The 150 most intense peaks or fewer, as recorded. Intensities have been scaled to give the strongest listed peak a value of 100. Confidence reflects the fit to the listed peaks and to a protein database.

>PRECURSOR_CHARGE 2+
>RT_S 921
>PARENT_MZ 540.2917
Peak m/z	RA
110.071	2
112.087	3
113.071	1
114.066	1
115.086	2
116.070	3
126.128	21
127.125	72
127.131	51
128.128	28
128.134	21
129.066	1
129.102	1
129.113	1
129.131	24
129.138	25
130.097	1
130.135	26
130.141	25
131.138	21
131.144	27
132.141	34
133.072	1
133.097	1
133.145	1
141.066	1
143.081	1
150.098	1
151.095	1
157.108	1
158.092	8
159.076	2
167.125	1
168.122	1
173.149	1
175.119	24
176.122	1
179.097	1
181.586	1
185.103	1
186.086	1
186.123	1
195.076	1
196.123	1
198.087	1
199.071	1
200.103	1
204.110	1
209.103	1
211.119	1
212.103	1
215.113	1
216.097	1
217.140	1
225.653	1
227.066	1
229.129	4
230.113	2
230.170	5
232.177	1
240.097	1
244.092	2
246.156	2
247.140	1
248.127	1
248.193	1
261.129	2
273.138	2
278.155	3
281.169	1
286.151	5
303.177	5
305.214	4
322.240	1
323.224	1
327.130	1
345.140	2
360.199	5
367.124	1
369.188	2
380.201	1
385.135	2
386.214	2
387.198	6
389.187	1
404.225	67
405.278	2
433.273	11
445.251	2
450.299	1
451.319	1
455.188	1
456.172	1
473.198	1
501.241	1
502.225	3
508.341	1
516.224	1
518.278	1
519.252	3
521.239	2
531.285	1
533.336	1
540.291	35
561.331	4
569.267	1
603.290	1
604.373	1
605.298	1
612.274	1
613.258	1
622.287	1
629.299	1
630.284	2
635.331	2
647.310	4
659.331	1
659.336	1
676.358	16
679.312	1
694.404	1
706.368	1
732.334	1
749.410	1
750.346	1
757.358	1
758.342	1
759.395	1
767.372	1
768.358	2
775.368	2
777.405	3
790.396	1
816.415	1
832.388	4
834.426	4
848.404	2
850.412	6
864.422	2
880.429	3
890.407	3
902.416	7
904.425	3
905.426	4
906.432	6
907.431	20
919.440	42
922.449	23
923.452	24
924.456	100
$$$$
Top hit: [TMTpro]-QQDTGAR
Match confidence: high
Formula: C37[13C]7H75N13[15N]2O16
Calculated mass: 1078.5692 Da
Precursor error: -0.3 ppm
Intensity explained: 64%
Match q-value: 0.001
Precursor neutral mass: 1078.569 Da
Order not shown by the fragments: none
Annotated peaks:
175.119 y1
246.156 y2
303.177 y3
404.225 y4
519.252 y5
647.310 y6
433.273 b1
561.331 b2
676.358 b3
777.405 b4
834.426 b5
157.108 y1-H2O
158.092 y1-NH3
229.129 y2-NH3
286.151 y3-NH3
386.214 y4-H2O
387.198 y4-NH3
501.241 y5-H2O
502.225 y5-NH3
629.299 y6-H2O
630.284 y6-NH3
659.331 b3-NH3
759.395 b4-H2O
816.415 b5-H2O
405.278 a1
533.336 a2
749.410 a4
531.285 p-H2O++
540.291 p++
212.103 int(TGA-H2O)
230.113 int(TGA)
327.130 int(QDT-H2O)
345.140 int(QDT)
112.087 immonium R-NH3
129.113 immonium R
305.214 intact tag
126.128 reporter ion
127.125 reporter ion
127.131 reporter ion
128.128 reporter ion
128.134 reporter ion
129.131 reporter ion
129.138 reporter ion
130.135 reporter ion
130.141 reporter ion
131.138 reporter ion
131.144 reporter ion
132.141 reporter ion
133.145 reporter ion
176.122 y1 isotope

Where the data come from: The sample under study is from Mus musculus. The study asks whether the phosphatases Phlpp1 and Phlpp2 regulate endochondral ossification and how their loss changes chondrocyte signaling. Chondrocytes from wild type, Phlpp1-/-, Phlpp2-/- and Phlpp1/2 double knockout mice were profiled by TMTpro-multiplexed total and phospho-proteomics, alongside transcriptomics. Recorded for this sample: material: chondrocytes; extract: total protein (unenriched); fraction: 12. Proteins were subjected to digestion with trypsin. The spectra were recorded on Orbitrap Fusion Lumos.